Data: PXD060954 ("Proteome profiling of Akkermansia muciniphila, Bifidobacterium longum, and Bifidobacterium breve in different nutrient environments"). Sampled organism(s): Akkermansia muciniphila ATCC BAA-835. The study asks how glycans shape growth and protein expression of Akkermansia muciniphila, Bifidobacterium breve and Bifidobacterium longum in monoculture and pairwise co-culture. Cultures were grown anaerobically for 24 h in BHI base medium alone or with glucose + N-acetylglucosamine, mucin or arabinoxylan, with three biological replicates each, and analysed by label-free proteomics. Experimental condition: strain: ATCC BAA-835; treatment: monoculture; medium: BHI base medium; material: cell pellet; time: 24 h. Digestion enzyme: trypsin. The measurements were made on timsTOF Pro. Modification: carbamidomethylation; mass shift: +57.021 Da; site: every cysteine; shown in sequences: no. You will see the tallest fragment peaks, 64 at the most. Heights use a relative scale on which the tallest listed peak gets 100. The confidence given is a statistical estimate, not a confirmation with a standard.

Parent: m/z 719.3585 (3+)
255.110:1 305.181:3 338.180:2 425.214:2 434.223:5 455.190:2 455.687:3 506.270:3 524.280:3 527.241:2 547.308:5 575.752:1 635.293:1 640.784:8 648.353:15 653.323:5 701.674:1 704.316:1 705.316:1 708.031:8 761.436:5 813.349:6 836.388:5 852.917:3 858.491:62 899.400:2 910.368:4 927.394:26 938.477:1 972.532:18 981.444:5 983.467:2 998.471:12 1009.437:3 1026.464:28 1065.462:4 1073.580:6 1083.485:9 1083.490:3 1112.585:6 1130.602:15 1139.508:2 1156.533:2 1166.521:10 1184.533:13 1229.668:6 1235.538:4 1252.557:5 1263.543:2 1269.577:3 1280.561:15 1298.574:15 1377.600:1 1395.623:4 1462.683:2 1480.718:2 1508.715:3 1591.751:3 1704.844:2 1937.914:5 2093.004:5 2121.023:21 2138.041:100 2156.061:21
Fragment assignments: 305.181 is y3 +TGK | 434.223 is y4 +E | 547.308 is y5 +I | 648.353 is y6 +T | 761.436 is y7 +I | 858.491 is y8 +P | 972.532 is y9 +N | 1073.580 is y10 +T | 1130.602 is y11 +G | 1229.668 is y12 +V | 338.180 is b3 +SIH | 425.214 is b4 +S | 524.280 is b5 +V | 653.323 is b6 +E | 813.349 is b7 +C | 927.394 is b8 +N | 1026.464 is b9 +V | 1083.490 is b10 +G | 1184.533 is b11 +T | 1298.574 is b12 +N | 1395.623 is b13 +P | 1508.715 is b14 +I | 1112.585 is y11-H2O | 1937.914 is y18-H2O | 506.270 is b5-H2O | 910.368 is b8-NH3 | 455.687 is b8-NH3++ | 1009.437 is b9-NH3 | 1166.521 is b11-H2O | 1280.561 is b12-H2O | 640.784 is b12-H2O++ | 1591.751 is b15-H2O | 1704.844 is b16-H2O | 852.917 is b16-H2O++ | 899.400 is a8 | 998.471 is a9 | 1156.533 is a11 | 1480.718 is a14 | 2156.061 is precursor
Candidate: SIHSVECNVGTNPITIETGK
Probability: 99%
Mods: only the fixed ones | Elemental formula: C90H150N26O33S | Calculated monoisotopic mass: 2155.0579 Da | Precursor mass error: -2.0 ppm | Bond coverage: 15 of 19 | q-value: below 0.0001 | Taxon: Akkermansia muciniphila | Residues the ladder does not order: S1-H3, T18-K20